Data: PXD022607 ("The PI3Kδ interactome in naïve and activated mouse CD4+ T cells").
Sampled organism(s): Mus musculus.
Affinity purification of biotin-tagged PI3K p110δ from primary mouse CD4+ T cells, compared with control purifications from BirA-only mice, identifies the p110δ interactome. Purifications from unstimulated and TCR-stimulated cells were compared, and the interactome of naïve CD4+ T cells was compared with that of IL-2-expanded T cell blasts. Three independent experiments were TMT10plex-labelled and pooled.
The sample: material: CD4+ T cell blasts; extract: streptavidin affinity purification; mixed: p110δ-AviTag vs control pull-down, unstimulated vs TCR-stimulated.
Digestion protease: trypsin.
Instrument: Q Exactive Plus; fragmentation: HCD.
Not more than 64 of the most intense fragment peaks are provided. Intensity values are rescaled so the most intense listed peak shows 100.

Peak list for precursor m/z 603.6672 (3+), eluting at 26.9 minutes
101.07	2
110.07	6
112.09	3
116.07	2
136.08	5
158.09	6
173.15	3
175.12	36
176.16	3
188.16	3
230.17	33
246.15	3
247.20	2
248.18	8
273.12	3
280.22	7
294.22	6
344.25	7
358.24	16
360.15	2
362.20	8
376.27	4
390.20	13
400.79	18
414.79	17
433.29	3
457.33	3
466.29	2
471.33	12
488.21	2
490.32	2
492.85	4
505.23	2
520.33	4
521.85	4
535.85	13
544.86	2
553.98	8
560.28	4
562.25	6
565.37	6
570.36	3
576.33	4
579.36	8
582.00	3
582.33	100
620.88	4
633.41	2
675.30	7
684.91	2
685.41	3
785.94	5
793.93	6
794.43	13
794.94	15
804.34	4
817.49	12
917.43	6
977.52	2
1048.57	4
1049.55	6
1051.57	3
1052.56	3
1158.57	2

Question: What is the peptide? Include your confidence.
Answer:
1. (+229.16)-K(+229.16)QILESM(+15.99)QSDR 99%

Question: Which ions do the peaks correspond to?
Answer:
175.12 y1 +R
505.23 y4 +QSD
294.22 b1²⁺ +(+229.16)-K(+229.16)
358.24 b2²⁺ +Q
414.79 b3²⁺ +I
471.33 b4²⁺ +L
535.85 b5²⁺ +E
579.36 b6²⁺ +S
158.09 y1-NH3
273.12 y2-NH3
360.15 y3-NH3
488.21 y4-NH3
675.30 y6-CH4SO
804.34 y7-CH4SO
917.43 y8-CH4SO
1158.57 y10-CH4SO
570.36 b6-H2O²⁺
582.33 parent-CH4SO³⁺
101.07 immonium Q
112.09 immonium R-NH3
230.17 intact tag

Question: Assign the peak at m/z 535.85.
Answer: Peak at m/z 535.85, assigned b5²⁺: the first 5 residues (KQILE), charge 2+.

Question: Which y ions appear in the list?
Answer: y1 and y4.